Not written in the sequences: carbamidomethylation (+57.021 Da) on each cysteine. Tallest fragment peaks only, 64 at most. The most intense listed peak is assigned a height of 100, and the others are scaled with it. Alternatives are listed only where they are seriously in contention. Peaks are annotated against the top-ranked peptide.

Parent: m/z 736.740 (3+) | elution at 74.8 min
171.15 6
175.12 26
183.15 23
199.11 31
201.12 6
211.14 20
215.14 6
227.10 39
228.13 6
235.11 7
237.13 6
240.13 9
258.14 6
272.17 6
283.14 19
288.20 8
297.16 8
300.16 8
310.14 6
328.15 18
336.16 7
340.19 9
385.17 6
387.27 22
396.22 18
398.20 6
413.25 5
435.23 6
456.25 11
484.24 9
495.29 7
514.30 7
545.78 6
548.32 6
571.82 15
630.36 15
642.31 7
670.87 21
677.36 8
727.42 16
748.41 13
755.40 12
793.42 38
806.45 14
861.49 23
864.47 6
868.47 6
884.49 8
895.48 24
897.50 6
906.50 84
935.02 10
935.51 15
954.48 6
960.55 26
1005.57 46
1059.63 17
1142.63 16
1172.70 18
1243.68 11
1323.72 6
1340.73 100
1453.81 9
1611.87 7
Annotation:
175.12: y1 +R
387.27: y3 +LV
630.36: y5 +QD
793.42: y6 +Y
906.50: y7 +L
1005.57: y8 +V
1142.63: y9 +H
571.82: y9²⁺
1243.68: y10 +T
1340.73: y11 +P
670.87: y11²⁺
1453.81: y12 +L
727.42: y12²⁺
1611.87: y14 +SA
806.45: y14²⁺
884.49: y16²⁺ +GV
935.02: y17²⁺ +T
211.14: b2 +LP
340.19: b3 +E
755.40: b8
868.47: b9 +L
1323.72: y11-NH3
183.15: a2
199.11: internal PT
227.10: internal PE
237.13: internal HV
240.13: internal TGV-H2O
258.14: internal TGV
310.14: internal PET-H2O
328.15: internal PET
336.16: internal PTH
385.17: internal PETG
435.23: internal PTHV
456.25: internal QDLV
484.24: internal PETGV
548.32: internal PTHVL
935.51: y17²⁺ 13C
Best hit: LPETGVSALPTHVLYQDLVR
Match confidence: 99%
Molecular formula: C100H162N26O30 | Calculated monoisotopic mass: 2207.1950 Da | Matched intensity: 72% | Backbone bonds with an ion: 14 of 19 | Neutral mass: 2207.198 Da | Residues the ladder does not order: L1-P2, G5-V6, S7-A8, Q16-D17, L18-V19

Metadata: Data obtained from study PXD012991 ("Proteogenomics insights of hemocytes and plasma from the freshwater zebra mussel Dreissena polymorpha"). The origin of the sample is Dreissena polymorpha. Proteins were cut into peptides with trypsin. Instrument used: Q Exactive.